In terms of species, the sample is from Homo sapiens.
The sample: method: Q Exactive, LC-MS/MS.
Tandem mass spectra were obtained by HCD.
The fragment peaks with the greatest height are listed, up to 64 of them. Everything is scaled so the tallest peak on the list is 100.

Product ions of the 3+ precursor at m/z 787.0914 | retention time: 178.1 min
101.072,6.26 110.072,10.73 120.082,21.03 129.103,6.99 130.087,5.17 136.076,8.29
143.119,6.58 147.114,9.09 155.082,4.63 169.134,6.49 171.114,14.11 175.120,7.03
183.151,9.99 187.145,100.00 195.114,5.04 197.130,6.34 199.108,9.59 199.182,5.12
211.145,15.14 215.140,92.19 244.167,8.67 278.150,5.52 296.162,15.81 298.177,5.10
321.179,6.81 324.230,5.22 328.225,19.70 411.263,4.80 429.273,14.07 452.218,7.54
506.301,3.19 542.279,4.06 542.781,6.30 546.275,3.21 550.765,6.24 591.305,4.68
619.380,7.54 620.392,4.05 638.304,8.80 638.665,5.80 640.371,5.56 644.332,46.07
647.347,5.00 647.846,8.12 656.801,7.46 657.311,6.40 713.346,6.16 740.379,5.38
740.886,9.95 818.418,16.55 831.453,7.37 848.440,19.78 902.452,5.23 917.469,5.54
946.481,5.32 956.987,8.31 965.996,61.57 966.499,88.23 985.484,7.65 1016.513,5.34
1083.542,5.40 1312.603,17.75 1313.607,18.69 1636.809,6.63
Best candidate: TIITPPTPIIPDDHPLWMSSK [99%]
Elemental formula: C109H171N25O31S | Calculated monoisotopic mass: 2358.2294 Da | Intensity explained: 74% | Bond coverage: 14 of 20 | Species: Homo sapiens | Observed mass: 2358.252 Da | Order not shown by the fragments: T1-I2, P6-T7, P8-I9, P11-D12, P15-L16
Fragment ions: 110.072 is H immonium | 129.103 is y1-H2O | 130.087 is y1-NH3 | 147.114 is y1 | 171.114 is internal TP-CO | 183.151 is internal PI-CO | 187.145 is a2 | 195.114 is internal PP | 197.130 is b2-H2O | 199.108 is internal TP | 211.145 is internal PI | 215.140 is b2 | 278.150 is internal TPP-H2O | 296.162 is internal TPP | 321.179 is y3 | 324.230 is internal PII | 328.225 is b3 | 411.263 is b4-H2O | 429.273 is b4 | 452.218 is y4 | 506.301 is internal PPTPI | 550.765 is y9²⁺ | 619.380 is internal PPTPII | 638.304 is y5 | 656.801 is y11²⁺ | 713.346 is y12²⁺ | 818.418 is y14²⁺ | 848.440 is y7 | 917.469 is y16²⁺ | 956.987 is y17-H2O²⁺ | 965.996 is y17²⁺ | 966.499 is y17²⁺+i | 985.484 is y8 | 1016.513 is y18²⁺ | 1312.603 is y11 | 1313.607 is y11+i